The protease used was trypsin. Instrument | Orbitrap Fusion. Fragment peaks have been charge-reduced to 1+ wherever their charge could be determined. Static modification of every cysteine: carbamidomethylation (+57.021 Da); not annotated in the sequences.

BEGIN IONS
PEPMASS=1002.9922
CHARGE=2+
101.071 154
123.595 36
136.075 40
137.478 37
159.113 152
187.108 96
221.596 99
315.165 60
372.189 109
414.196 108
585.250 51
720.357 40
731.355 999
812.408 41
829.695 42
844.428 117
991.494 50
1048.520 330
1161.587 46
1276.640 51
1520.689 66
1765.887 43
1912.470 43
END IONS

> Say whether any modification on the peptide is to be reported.
No reportable modification.

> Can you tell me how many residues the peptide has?
The peptide has 19 residues.

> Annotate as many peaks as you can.
| m/z | ion |
|---|---|
| 731.355 | y(7) |
| 844.428 | y(8) +L |
| 991.494 | y(9) +F |
| 1048.520 | y(10) +G |
| 1276.640 | y(12) +DI |
| 1520.689 | y(14) +DE |
| 187.108 | b(2) +SV |
| 315.165 | b(3) +Q |
| 372.189 | b(4) +G |
| 159.113 | a(2) |
| 414.196 | int. QGLD |
| 585.250 | int. PGTEAE |
| 101.071 | imm(Q) |

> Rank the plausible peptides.
#1 SVQGLDEDIGFLPGTEAEK	firm

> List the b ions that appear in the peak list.
b2, b3 and b4.

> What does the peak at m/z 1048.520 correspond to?
m/z 1048.520 is labelled y(10), which refers to the last 10 residues (GFLPGTEAEK), charge 1+.

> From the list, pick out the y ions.
y7, y8, y9, y10, y12 and y14.